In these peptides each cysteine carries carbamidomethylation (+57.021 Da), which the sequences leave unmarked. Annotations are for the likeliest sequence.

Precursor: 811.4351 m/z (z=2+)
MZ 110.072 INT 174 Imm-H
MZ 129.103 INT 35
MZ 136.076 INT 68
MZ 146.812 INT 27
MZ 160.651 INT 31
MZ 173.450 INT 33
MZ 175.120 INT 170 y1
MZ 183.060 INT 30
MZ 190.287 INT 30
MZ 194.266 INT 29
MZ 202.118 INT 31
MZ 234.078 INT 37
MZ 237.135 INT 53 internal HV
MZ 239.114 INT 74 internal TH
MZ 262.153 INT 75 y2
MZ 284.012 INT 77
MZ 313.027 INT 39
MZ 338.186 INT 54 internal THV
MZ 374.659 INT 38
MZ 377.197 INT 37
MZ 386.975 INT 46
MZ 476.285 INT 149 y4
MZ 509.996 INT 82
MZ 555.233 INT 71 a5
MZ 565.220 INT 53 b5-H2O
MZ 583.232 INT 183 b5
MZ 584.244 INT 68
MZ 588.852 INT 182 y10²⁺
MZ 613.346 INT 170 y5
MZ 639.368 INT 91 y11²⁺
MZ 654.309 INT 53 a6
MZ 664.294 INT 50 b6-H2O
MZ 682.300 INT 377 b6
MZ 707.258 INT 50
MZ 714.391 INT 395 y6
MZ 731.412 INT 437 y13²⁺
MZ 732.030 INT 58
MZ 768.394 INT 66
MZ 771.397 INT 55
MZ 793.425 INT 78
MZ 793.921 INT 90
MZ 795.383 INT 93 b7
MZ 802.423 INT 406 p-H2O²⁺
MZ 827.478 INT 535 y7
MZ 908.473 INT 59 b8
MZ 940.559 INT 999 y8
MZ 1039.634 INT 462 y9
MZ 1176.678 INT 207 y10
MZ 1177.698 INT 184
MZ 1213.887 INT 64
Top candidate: CPSTHVLLTHTISR
How sure: very strong
Mods: only the fixed ones
Precursor error: +9.3 ppm
Explained intensity: 80%
Organism: Homo sapiens
Order not shown by the fragments: P2-S3, T11-I12

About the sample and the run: The origin of the sample is Homo sapiens. Fragmentation was done with HCD.